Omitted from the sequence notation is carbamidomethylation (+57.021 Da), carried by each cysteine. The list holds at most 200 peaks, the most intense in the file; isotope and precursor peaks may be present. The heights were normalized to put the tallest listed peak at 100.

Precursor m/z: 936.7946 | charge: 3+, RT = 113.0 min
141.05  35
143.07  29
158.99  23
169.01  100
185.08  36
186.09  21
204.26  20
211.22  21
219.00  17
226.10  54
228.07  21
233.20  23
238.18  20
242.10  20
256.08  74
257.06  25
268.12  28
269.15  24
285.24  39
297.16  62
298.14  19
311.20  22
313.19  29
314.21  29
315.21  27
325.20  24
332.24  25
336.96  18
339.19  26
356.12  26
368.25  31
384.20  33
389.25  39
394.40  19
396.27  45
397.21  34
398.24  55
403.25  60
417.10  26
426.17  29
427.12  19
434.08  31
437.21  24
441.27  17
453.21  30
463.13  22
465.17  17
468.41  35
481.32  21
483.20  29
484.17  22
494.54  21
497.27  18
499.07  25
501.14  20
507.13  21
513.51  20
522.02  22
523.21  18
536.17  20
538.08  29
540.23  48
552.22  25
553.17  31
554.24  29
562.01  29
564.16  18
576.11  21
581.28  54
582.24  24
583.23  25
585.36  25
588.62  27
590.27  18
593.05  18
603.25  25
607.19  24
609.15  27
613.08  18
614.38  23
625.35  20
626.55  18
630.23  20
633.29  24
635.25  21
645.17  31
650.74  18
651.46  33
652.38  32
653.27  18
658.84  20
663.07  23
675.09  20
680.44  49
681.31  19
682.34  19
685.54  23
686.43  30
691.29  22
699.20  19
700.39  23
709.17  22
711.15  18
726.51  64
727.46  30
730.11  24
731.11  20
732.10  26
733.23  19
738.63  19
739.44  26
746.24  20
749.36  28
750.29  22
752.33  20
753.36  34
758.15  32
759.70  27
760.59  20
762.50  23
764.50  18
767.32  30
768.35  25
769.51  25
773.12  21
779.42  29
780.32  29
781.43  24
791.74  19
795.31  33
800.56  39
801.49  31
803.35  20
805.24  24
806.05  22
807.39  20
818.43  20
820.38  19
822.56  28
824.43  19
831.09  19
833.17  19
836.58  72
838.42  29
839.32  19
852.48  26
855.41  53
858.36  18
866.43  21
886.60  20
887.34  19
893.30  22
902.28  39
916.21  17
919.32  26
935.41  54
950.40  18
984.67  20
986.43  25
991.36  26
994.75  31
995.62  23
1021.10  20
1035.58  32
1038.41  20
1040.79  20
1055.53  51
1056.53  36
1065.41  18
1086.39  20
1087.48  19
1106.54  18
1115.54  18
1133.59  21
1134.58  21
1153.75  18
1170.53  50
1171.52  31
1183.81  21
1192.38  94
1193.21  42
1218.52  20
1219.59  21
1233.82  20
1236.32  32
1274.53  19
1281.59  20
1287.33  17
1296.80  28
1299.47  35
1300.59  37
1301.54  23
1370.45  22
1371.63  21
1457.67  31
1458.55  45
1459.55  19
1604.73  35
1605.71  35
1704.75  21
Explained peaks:
  204.26 y2 +GK
  332.24 y3 +Q
  403.25 y4 +A
  540.23 y5 +H
  726.51 y6 +W
  855.41 y7 +E
  1055.53 y9 +AE
  1170.53 y10 +D
  1299.47 y11 +E
  1457.67 y13 +SA
  1604.73 y14 +F
  852.48 y15++ +V
  902.28 y16++ +V
  994.75 y18++ +GQ
  1192.38 y23++
  795.31 y23+++
  268.12 b3 +GLP
  339.19 b4 +A
  426.17 b5 +S
  651.46 b8 +PGA
  314.21 y3-H2O
  838.42 y7-NH3
  1281.59 y11-H2O
  727.46 y6 isotope
  839.32 y7-NH3 isotope
  1056.53 y9 isotope
  1171.52 y10 isotope
  1605.71 y14 isotope
Candidate peptides:
#1 GLPASPGAAVGQVVFSAEDAEEWHAQGK (secure)
Modifications: none
Chemical formula: C124H186N34O41
Monoisotopic mass: 2807.3515 Da
Share of listed intensity explained: 19%
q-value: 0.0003
Protein: Pyruvate, phosphate dikinase, chloroplastic (LOC101267346, A0A3Q7EHY3)
Protein's organism: Solanum lycopersicum

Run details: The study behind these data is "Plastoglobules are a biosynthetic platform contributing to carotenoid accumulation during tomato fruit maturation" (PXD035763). Organism: Solanum lycopersicum. Sample details: strain: Micro-Tom; material: fruit plastoglobules. Proteins were digested with trypsin. Analysis was carried out on Orbitrap Exploris 480. The fragment scans are low resolution (about ±0.5 m/z).